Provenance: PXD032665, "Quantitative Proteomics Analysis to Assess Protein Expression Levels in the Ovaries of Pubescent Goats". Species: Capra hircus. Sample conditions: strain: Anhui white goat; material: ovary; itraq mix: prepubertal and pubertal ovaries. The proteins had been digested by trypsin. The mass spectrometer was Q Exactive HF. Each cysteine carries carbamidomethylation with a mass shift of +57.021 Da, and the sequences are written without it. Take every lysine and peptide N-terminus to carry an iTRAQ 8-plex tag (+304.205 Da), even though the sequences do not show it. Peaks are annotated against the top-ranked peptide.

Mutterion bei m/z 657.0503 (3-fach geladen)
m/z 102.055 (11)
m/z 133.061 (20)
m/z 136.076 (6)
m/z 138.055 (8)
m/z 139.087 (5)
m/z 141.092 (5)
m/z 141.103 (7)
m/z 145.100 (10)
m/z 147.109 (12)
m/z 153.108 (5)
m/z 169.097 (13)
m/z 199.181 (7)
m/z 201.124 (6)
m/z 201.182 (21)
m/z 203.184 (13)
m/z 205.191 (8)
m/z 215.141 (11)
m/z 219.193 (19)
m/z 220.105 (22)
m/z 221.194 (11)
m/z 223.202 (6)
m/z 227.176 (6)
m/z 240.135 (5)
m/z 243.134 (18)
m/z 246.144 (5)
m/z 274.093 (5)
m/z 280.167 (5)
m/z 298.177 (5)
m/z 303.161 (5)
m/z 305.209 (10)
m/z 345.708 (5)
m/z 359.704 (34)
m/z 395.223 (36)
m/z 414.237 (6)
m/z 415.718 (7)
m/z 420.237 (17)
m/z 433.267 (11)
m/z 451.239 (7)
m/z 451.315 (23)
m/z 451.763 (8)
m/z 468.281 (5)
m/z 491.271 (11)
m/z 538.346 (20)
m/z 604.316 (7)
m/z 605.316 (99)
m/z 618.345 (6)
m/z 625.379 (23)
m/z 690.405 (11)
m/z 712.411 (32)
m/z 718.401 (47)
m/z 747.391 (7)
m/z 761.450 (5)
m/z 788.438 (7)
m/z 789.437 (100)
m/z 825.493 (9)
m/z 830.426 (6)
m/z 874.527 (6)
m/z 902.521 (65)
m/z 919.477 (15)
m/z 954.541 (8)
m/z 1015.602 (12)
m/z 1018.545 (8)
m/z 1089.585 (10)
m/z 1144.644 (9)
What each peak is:
y1 +K 451.315
y2 +S 538.346
y3 +S 625.379
y4 +S 712.411
y5 +L 825.493
y6 +E 954.541
b1 +D 420.237
b2 +A 491.271
b3 +N 605.316
b4 +I 718.401
b5 +A 789.437
b6 +L 902.521
b7 +L 1015.602
b8 +E 1144.644
a4 690.405
a6 874.527
LS internal 201.124
LL internal 227.176
LE internal 243.134
E immonium 102.055
tag ion 305.209
Candidate sequences:
* DANIALLELSSSK: 99%
Modifications: only the fixed ones
Monoisotopic mass: 1968.1353 Da
Matched intensity: 56%
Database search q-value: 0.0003
Observed mass: 1968.129 Da